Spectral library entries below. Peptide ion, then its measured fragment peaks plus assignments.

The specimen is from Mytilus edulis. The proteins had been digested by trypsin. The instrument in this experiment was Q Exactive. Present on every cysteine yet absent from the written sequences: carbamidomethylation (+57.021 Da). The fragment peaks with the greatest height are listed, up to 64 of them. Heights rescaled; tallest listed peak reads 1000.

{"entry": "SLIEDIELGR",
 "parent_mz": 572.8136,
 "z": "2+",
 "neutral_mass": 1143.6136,
 "peak_list": [[84.045, 90, "E-H2O immonium"], [84.081, 123], [86.097, 1000, "L/I immonium"], [97.064, 21], [102.055, 112, "E immonium"], [110.071, 95], [120.081, 244], [129.102, 153], [130.086, 49], [136.076, 115], [141.102, 23], [143.118, 19], [147.112, 59], [159.091, 32], [169.096, 25], [171.148, 19], [173.128, 515, "a2"], [175.119, 116, "y1"], [183.149, 63], [197.128, 56], [199.180, 22], [200.139, 21], [201.123, 302, "b2"], [205.063, 32], [211.144, 72], [215.138, 138, "IE-CO internal"], [226.154, 17], [232.139, 27, "y2"], [235.107, 21], [243.134, 105, "IE internal"], [244.165, 71], [284.138, 19], [310.217, 17], [314.207, 30, "b3"], [315.201, 21], [334.107, 59], [340.147, 18, "IED-H2O internal"], [340.185, 24], [345.222, 120, "y3"], [357.183, 73], [358.160, 69, "IED internal"], [399.164, 105], [430.229, 56], [463.148, 111], [464.144, 20], [470.201, 71], [474.266, 84, "y4"], [548.240, 55], [560.796, 17], [576.229, 139], [587.350, 254, "y5"], [612.385, 19], [616.311, 28], [673.279, 18], [702.375, 289, "y6"], [713.357, 149], [752.388, 19], [784.391, 17], [813.403, 61, "y7-H2O"], [814.394, 19, "y7-NH3"], [831.418, 443, "y7"], [888.387, 19], [914.443, 30], [944.500, 271, "y8"]]}
Match probability: 99%

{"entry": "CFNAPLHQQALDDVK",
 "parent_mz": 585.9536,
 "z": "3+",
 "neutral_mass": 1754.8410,
 "peak_list": [[129.102, 256, "y1-H2O"], [130.086, 176, "y1-NH3"], [133.043, 104, "a1"], [136.075, 71], [147.112, 261, "y1"], [157.060, 78], [157.097, 192], [158.092, 76], [175.119, 124], [183.112, 59], [183.148, 175], [185.055, 65], [185.092, 265], [185.165, 167], [189.102, 65], [199.180, 128], [202.081, 158], [211.143, 127], [213.160, 104], [227.175, 72], [229.118, 59], [235.089, 73], [246.180, 228, "y2"], [260.195, 100], [263.084, 192], [271.103, 87], [280.111, 532, "a2"], [280.164, 80], [298.175, 296], [308.106, 84, "b2"], [346.122, 83], [360.198, 151], [361.206, 62, "y3"], [371.228, 63], [391.158, 112], [422.146, 102, "b3"], [489.241, 71], [527.266, 127, "y9^2"], [588.308, 342], [605.312, 284], [632.338, 97, "y11^2"], [660.358, 84, "y6"], [675.363, 78], [703.333, 124, "b6"], [729.374, 157], [730.379, 256], [736.353, 349], [760.356, 1000], [788.417, 63, "y7"], [808.360, 74], [831.433, 105], [844.420, 102], [867.502, 124], [873.440, 714], [883.421, 178], [888.536, 75], [899.443, 77, "y8-NH3"], [916.472, 65, "y8"], [944.506, 88], [957.505, 123], [968.539, 61], [970.449, 311], [986.523, 261], [1018.501, 126]]}
Match probability: 99%

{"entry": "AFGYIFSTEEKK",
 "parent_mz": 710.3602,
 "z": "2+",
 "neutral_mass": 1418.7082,
 "peak_list": [[101.071, 284], [102.055, 47, "E immonium"], [110.071, 225], [120.080, 1000, "F immonium"], [129.102, 947, "y1-H2O"], [130.086, 174, "y1-NH3"], [136.075, 822, "Y immonium"], [141.101, 124], [143.117, 175], [147.112, 280, "y1"], [167.080, 41], [175.118, 125], [183.112, 41], [183.148, 49], [185.164, 208], [186.087, 91], [191.117, 492, "a2"], [193.097, 86, "GY-CO internal"], [197.128, 132], [199.106, 99], [200.137, 50], [201.122, 91], [204.134, 120], [213.086, 56], [213.159, 131], [214.154, 146], [219.112, 300, "b2"], [221.091, 132, "GY internal"], [224.138, 39], [227.102, 46], [228.133, 94], [234.123, 196], [235.119, 51], [240.133, 121, "EK-H2O internal"], [242.149, 145], [244.126, 42], [251.102, 184], [258.143, 52, "EK internal"], [275.205, 53, "y2"], [276.133, 271, "b3"], [303.201, 105], [310.175, 53], [334.175, 48, "GYI internal"], [341.216, 137], [343.160, 116], [357.247, 50], [368.159, 43, "FGY internal"], [369.222, 118], [411.200, 202, "a4"], [439.194, 45, "b4"], [533.284, 46, "y4"], [634.334, 47, "y5"], [721.365, 192, "y6"], [814.317, 40], [837.434, 99], [865.407, 40], [868.438, 501, "y7"], [959.401, 40], [981.525, 303, "y8"], [1046.441, 51], [1078.583, 52], [1128.581, 53], [1144.597, 40, "y9"], [1201.605, 261, "y10"]]}
Match probability: 99%

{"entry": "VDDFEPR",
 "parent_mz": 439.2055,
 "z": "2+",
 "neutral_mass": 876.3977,
 "peak_list": [[70.065, 106, "P immonium"], [72.081, 1000, "V immonium"], [84.045, 18, "E-H2O immonium"], [84.081, 50], [86.096, 411], [102.055, 26, "E immonium"], [110.071, 42], [112.087, 21, "R-NH3 immonium"], [120.080, 79, "F immonium"], [129.102, 55], [130.086, 28], [136.075, 32], [143.117, 19], [147.112, 33], [158.092, 24, "y1-NH3"], [159.091, 27], [169.096, 104], [173.128, 57], [175.118, 85, "y1"], [185.164, 21], [187.107, 133, "a2"], [199.180, 19], [201.123, 27], [215.101, 88, "b2"], [215.138, 11], [235.107, 32], [244.165, 57], [255.144, 123, "y2-NH3"], [272.171, 416, "y2"], [330.129, 32, "b3"], [331.196, 22], [401.213, 20, "y3"], [519.280, 21], [548.281, 203, "y4"], [617.363, 16], [663.307, 193, "y5"], [675.351, 17], [676.348, 37], [760.326, 19, "y6-H2O"], [763.374, 48], [778.333, 229, "y6"]]}
Match probability: 99%

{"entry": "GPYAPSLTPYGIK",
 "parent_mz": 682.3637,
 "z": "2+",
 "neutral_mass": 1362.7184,
 "peak_list": [[101.071, 72], [102.055, 87], [110.071, 774], [115.086, 64], [120.080, 353], [127.086, 468, "a2"], [129.102, 313, "y1-H2O"], [130.085, 101, "y1-NH3"], [136.075, 628, "Y immonium"], [147.112, 197, "y1"], [153.101, 61], [155.081, 767, "b2"], [158.092, 58], [159.091, 114], [166.060, 206], [175.118, 295], [207.111, 61], [209.139, 116], [220.107, 182], [226.117, 131], [233.128, 217, "PY-CO internal"], [237.134, 470], [255.144, 104], [261.123, 115, "PY internal"], [272.170, 940], [285.133, 66], [290.148, 197, "a3"], [294.180, 68], [300.133, 175, "b3-H2O"], [317.217, 111, "y3"], [318.143, 725, "b3"], [361.185, 225, "a4"], [381.212, 67], [384.201, 238], [389.181, 166, "b4"], [395.228, 80], [399.224, 79, "PSLT internal"], [403.233, 101], [431.228, 116, "PYGI internal"], [438.664, 122], [488.197, 69], [488.276, 80, "y9^2"], [494.294, 55], [515.290, 63], [577.332, 790, "y5"], [632.316, 65], [649.324, 108], [678.376, 167, "y6"], [698.337, 69], [739.260, 164], [762.401, 58], [791.450, 57], [802.439, 63], [829.433, 66], [876.320, 72], [878.495, 157, "y8"], [880.433, 85], [888.461, 78], [957.540, 81, "y9-H2O"], [975.548, 1000, "y9"], [979.495, 83], [1046.587, 208, "y10"], [1126.573, 185], [1209.635, 75]]}
Match probability: 99%